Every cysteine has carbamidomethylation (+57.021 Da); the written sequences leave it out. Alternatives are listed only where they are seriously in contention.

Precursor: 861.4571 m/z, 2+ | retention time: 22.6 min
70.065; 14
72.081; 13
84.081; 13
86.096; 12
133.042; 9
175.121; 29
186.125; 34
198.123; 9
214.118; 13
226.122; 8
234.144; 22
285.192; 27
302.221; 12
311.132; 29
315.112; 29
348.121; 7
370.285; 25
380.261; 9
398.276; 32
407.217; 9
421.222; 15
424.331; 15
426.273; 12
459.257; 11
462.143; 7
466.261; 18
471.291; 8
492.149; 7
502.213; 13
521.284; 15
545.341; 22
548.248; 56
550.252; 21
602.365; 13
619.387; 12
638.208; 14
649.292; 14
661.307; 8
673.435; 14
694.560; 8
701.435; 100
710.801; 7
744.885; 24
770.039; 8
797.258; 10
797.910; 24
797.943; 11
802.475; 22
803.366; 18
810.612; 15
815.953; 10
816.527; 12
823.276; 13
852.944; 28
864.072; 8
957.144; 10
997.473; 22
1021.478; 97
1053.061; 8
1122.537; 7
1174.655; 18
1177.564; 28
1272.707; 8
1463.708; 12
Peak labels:
701.435 b7
1021.478 y10
548.248 y5
186.125 b2
398.276 b4
315.112 internal PGC
1177.564 y12
852.944 parent-NH3++
285.192 b3
744.885 b15++
234.144 y2
545.341 b5
1174.655 b12
649.292 y6
70.065 immonium P
673.435 a7
72.081 immonium V
602.365 b6
84.081 immonium K-NH3
86.096 immonium L/I
380.261 b4-H2O
133.042 immonium C(cam)
Plausible peptides:
#1 KGVLFGVPGAFTPGCSK: 99%
Modifications: only the fixed ones | Chemical formula: C79H124N20O21S | Precursor mass error: +1.5 ppm | Backbone bonds with an ion: 9 of 16 | Precursor neutral mass: 1720.900 Da

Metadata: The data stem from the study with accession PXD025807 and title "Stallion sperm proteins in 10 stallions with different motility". Taxonomy: Equus caballus. Sample details: material: spermatozoa; method: reversed-phase UHPLC, positive ESI, Q-TOF, auto MS/MS, label-free. Proteolysis was carried out with trypsin. Fragmentation mode: CID.